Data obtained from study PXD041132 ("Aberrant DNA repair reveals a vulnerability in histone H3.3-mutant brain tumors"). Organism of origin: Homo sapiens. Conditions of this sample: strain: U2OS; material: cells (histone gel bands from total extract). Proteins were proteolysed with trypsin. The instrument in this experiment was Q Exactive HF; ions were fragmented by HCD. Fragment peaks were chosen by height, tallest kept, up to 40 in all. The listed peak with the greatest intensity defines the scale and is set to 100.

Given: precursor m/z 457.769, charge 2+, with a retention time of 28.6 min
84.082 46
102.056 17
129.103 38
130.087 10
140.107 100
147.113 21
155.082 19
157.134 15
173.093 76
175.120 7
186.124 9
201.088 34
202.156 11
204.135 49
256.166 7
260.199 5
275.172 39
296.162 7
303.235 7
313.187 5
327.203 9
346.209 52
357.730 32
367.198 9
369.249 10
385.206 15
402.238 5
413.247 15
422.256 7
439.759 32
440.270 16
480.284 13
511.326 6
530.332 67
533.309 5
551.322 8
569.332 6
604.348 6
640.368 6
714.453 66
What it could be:
#1 AEK[+56.0262]K[+56.0262]AAGK | 0.90
Modifications: propionylation on K3 and propionylation on K4
Formula: C40H71N11O13
Theoretical neutral mass: 913.5233 Da
Bonds covered: 7 of 7
Protein match: Large ribosomal subunit protein eL8 (RPL7A, P62424)
Residues the ladder does not order: none
Ion assignments: K-NH3 immonium = 84.082; E immonium = 102.056; y1-H2O = 129.103; y1-NH3 = 130.087; y1 = 147.113; a2 = 173.093; y2-H2O = 186.124; b2 = 201.088; y2 = 204.135; internal-K[+56.0262]A = 256.166; y3 = 275.172; internal-K[+56.0262]AA = 327.203; y4 = 346.209; y6^2+ = 357.730; b3-H2O = 367.198; internal-K[+56.0262]K[+56.0262] = 369.249; b3 = 385.206; y7-H2O^2+ = 413.247; y7^2+ = 422.256; internal-K[+56.0262]K[+56.0262]AA = 511.326; y5 = 530.332; b4-H2O = 551.322; b4 = 569.332; b5 = 640.368; y6 = 714.453